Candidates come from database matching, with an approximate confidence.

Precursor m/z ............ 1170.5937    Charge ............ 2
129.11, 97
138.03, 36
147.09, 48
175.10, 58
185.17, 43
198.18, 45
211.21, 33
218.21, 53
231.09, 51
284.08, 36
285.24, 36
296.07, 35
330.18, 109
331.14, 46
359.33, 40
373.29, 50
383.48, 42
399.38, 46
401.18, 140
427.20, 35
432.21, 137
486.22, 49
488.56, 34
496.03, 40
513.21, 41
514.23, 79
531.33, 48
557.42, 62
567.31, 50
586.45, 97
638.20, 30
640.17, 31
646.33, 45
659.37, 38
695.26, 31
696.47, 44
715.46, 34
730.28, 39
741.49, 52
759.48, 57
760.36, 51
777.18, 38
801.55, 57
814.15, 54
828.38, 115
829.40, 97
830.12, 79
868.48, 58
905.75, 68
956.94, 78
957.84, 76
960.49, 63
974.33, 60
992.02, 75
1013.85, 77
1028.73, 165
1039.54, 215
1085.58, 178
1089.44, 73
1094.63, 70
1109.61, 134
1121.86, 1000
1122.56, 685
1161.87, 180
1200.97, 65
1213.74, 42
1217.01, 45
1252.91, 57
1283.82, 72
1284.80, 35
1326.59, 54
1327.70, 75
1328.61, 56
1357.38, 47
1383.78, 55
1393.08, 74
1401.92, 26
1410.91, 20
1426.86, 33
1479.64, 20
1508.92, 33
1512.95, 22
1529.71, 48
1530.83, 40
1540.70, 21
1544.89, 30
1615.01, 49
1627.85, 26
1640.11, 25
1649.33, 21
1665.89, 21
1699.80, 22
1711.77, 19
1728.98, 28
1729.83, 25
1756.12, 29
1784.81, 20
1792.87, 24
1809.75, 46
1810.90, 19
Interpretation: TEVALAKDMES(+79.97)PTKLDVTLAK (confidence 0.90)
Mass error: +1.4 ppm
Explained intensity: 39%
Cleavages seen: 13 of 20
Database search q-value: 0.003
Source protein: Microtubule-associated protein 4 (MAP4, P27816)
Protein positions: 270-290
Protein's organism: Homo sapiens
Precursor neutral mass: 2339.173 Da
Order taken from the database: T1-E2, L5-K7, M9-S11, P12-K14
Marked peaks: 147.09: y_1; 218.21: y_2; 331.14: y_3; 432.21: y_4; 531.33: y_5; 646.33: y_6; 759.48: y_7; 1085.58: y_10; 1627.85: y_14; 231.09: b_2; 330.18: b_3; 401.18: b_4; 828.38: b_8; 1809.75: b_16; 129.11: y_1-H2O; 513.21: y_5-H2O; 741.49: y_7-H2O; 1529.71: y_14-H3PO4; 1728.98: y_16-H3PO4; 567.31: b_6-H2O; 695.26: b_7-H2O; 696.47: b_7-NH3; 1711.77: b_16-H3PO4; 1810.90: b_17-H3PO4; 486.22: a_5; 1121.86: precursor-H3PO4(2+); 1161.87: precursor-H2O(2+); 1530.83: y_14-H3PO4+i; 1729.83: y_16-H3PO4+i

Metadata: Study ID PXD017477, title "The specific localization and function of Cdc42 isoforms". Sample origin: Homo sapiens. Sample conditions: strain: HEK; material: cell lysate; extract: GFP-Trap immunoprecipitation, on-bead trypsin/LysC digest; time: 2 days after transfection. The digesting enzyme was trypsin. These are HCD spectra acquired on Orbitrap Fusion. MS2 resolution: low (0.5 m/z tolerance).